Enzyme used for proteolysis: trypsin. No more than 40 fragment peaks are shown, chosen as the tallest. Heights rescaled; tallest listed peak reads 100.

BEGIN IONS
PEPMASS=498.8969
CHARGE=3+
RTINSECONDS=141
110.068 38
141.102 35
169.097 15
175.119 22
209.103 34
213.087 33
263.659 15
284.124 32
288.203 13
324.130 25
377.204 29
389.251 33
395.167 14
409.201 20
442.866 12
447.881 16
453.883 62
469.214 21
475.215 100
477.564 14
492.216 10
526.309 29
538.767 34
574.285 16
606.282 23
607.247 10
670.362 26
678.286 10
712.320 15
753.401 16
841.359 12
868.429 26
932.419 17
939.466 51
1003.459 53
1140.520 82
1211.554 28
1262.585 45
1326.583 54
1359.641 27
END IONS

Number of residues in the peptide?
A total of 14 residues.

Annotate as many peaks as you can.
175.119 = y1; 288.203 = y2; 389.251 = y3; 526.309 = y4; 263.659 = y4²⁺; 670.362 = y6; 409.201 = y7²⁺; 932.419 = y8; 1003.459 = y9; 1140.520 = y10; 1211.554 = y11; 606.282 = y11²⁺; 1326.583 = y12; 442.866 = y12³⁺; 712.320 = y13²⁺; 475.215 = y13³⁺; 169.097 = b2; 284.124 = b3; 492.216 = b5; 678.286 = b7; 753.401 = y7-CH4SO; 377.204 = y7-CH4SO²⁺; 868.429 = y8-CH4SO; 939.466 = y9-CH4SO; 574.285 = y11-CH4SO²⁺; 1262.585 = y12-CH4SO; 1359.641 = y13-CH4SO; 141.102 = a2; 477.564 = p-CH4SO³⁺; 209.103 = internal AH; 213.087 = internal PD; 324.130 = internal DAH; 395.167 = internal DAHA; 607.247 = internal PDAHAD

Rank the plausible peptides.
APDAHADM[+15.9949]GSHTIR, probability 99%